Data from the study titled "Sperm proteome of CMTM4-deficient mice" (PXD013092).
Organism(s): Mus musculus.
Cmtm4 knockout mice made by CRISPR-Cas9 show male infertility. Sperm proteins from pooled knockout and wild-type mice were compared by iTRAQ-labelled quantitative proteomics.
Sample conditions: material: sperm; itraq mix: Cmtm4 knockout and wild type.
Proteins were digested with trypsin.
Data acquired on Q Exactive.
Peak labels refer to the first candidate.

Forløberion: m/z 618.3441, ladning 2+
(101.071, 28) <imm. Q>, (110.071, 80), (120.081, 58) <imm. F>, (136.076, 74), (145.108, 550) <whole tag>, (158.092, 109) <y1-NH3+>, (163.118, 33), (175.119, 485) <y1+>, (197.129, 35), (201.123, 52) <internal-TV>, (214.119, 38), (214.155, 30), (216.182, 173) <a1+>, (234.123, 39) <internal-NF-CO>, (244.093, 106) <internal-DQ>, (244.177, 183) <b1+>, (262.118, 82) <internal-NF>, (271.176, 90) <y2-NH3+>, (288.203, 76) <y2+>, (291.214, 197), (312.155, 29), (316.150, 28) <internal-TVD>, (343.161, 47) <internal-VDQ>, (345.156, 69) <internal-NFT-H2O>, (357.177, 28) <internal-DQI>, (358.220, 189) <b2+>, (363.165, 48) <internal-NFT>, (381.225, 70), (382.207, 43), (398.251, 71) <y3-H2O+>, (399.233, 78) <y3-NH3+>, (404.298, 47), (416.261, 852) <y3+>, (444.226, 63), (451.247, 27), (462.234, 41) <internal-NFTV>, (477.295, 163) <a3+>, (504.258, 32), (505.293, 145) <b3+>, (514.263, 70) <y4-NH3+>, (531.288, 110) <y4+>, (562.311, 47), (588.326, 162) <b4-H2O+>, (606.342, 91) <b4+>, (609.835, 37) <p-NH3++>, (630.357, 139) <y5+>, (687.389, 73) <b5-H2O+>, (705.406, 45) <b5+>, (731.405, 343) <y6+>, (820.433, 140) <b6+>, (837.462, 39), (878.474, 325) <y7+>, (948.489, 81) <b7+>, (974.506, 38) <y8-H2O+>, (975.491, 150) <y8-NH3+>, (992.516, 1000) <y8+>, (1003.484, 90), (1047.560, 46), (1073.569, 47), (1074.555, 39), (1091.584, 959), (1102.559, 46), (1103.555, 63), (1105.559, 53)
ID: (itraq4)-VNFTVDQIR
Match confidence: 99%
Also possible: -
Modifications: an iTRAQ 4-plex tag on the N-terminus; Precursor error: -4.5 ppm; Explained intensity: 75%; Cleavages seen: 8 of 8; Species: Mus musculus; Neutral mass: 1234.674 Da; Residues the ladder does not order: none